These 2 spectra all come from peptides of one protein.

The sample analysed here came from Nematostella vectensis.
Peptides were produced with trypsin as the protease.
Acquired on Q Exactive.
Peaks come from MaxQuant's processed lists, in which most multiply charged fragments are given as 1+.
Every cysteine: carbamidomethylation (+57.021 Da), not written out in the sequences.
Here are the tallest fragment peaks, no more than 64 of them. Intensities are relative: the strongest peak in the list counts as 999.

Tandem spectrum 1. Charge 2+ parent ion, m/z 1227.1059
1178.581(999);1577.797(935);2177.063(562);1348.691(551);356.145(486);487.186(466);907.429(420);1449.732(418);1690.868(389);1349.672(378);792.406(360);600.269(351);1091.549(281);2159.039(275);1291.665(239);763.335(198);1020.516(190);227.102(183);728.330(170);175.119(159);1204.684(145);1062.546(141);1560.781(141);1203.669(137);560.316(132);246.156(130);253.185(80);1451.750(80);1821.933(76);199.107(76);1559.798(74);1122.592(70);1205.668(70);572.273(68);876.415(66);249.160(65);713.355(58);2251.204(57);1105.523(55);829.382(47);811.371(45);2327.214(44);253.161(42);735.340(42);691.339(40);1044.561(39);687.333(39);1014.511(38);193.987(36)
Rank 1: IYPEEMIQTGISAIDTMNSIAR (confidence 0.99)
Peak labels:
y1 175.119
int. PE-28 199.107
int. PE 227.102
y2 246.156
a2 249.160
int. PEE 356.145
int. PEEM 487.186
y5 560.316
int. PEEMI 600.269
int. PEEMIQ 728.330
a6 735.340
b6 763.335
y7 792.406
b7 876.415
y8 907.429
y9 1020.516
y10 1091.549
b9 1105.523
y11 1178.581
y12 1291.665
y13 1348.691
y14 1449.732
y15-18 1559.798
y15-17 1560.781
y15 1577.797
y16 1690.868
y17 1821.933
y20-18 2159.039
y20 2177.063

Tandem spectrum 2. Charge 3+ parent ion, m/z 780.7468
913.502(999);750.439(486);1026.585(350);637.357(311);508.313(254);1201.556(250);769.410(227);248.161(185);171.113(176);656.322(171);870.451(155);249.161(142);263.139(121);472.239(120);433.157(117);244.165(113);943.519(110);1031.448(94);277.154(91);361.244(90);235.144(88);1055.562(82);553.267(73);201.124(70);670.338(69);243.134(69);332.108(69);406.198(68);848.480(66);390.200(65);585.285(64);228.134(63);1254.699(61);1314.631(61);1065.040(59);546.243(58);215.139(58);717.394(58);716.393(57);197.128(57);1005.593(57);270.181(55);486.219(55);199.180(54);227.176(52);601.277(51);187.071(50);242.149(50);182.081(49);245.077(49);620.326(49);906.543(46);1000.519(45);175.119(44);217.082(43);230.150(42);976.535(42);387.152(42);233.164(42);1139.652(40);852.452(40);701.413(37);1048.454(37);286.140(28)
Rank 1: AVVGEEALTSEDLLYLEFLTK (confidence 0.99)
Peak labels:
b2 171.113
int. GE 187.071
int. LT-18 197.128
int. LL-28 199.180
int. LT 215.139
int. SE 217.082
int. LL 227.176
y2-18 230.150
int. LE 243.134
int. ED 245.077
y2 248.161
int. LY-28 249.161
b3 270.181
int. LY 277.154
int. VGE 286.140
int. SED 332.108
y3 361.244
int. GEEA 387.152
int. LEF 390.200
int. YLE 406.198
int. TSED 433.157
y4 508.313
int. YLEF 553.267
b6 585.285
y5-17 620.326
y5 637.357
b7 656.322
y6 750.439
b8 769.410
b9-18 852.452
b9 870.451
y7 913.502
y8 1026.585
b12 1201.556
y10 1254.699
b13 1314.631

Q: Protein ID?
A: Vacuolar proton pump subunit B (NEMVEDRAFT_v1g99968, A7S0L1).

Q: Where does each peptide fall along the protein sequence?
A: IYPEEMIQTGISAIDTMNSIAR (145-166), AVVGEEALTSEDLLYLEFLTK (418-438).

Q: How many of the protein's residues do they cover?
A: 43 of 491 amino acid residues (9%).